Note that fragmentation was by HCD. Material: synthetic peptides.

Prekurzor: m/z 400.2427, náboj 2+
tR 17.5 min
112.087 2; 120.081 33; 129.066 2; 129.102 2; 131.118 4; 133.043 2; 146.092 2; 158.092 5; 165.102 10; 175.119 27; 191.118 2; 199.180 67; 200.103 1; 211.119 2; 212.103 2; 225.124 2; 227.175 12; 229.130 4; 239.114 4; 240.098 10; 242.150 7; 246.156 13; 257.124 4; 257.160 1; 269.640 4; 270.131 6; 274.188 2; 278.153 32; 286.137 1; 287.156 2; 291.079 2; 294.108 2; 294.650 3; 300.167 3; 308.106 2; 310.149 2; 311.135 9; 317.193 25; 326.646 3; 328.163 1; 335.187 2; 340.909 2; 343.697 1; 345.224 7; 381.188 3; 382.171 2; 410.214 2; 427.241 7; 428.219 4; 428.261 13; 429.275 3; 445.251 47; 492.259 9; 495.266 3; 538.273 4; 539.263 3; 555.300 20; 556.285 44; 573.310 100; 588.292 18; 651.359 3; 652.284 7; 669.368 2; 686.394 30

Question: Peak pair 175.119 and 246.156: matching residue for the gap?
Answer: The gap is 71.037, which matches alanine (A), residue mass 71.037.

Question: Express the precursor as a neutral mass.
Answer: The m/z less the proton mass (1.00728), all multiplied by 2, is 798.471 Da.

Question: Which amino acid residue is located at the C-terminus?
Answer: Arginine, written R.

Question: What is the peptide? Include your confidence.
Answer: LLQQAAR
Conf.: 99%
Close rivals: nothing close

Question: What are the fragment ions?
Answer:
- y1, 175.119
- y2, 246.156
- y3, 317.193
- y4, 445.251
- y5, 573.310
- y5^2, 287.156
- y6, 686.394
- y6^2, 343.697
- b2, 227.175
- y1-NH3, 158.092
- y2-NH3, 229.130
- y3-NH3, 300.167
- y4-H2O, 427.241
- y5-NH3, 556.285
- y6-NH3, 669.368
- y6-NH3^2, 335.187
- a2, 199.180
- int(QA), 200.103
- int(LQ), 242.150
- int(QQ), 257.124
- int(QQA), 328.163
- Imm-R-NH3, 112.087

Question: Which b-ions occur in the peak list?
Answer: b2.

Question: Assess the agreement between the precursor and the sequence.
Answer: The mass error is -0.4 ppm, as the calculated m/z is 400.2429.

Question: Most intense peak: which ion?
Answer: The ion at m/z 573.310 is y5, corresponding to the last 5 residues (QQAAR), charge 1+.

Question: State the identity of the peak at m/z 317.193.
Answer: The annotation at m/z 317.193 is y3, which stands for the last 3 residues (AAR), charge 1+.